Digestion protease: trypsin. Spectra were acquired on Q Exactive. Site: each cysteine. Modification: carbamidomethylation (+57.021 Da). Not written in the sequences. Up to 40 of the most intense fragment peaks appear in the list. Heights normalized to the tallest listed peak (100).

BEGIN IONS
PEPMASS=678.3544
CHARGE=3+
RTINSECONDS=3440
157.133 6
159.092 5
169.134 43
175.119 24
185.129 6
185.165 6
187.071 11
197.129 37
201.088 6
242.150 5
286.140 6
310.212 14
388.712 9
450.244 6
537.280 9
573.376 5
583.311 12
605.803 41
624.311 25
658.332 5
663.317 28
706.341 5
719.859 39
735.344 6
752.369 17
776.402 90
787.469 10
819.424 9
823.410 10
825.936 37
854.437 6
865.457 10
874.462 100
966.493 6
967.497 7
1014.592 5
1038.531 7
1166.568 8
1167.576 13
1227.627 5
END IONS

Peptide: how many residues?
18 amino acid residues.

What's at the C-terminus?
R (arginine).

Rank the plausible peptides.
ADVPVLLDAFTDRVMSQR
Posterior probability: 99%
Competing matches: none in contention

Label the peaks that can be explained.
169.13  internal VP-CO
175.12  y(1)
187.07  b(2)
197.13  internal VP
286.14  b(3)
310.21  internal PVL
388.71  y(6)++
583.31  y(15)+++
605.80  y(10)++
663.32  y(11)++
719.86  y(12)++
776.40  y(13)++
825.94  y(14)++
865.46  y(15)-H2O++
874.46  y(15)++
Probably mixed in: WGEHTLVPVNIDVLLATR/3 at m/z 678.38, with y(5) 573.38, y(7) 787.47, b(7) 823.41, y(9) 1014.59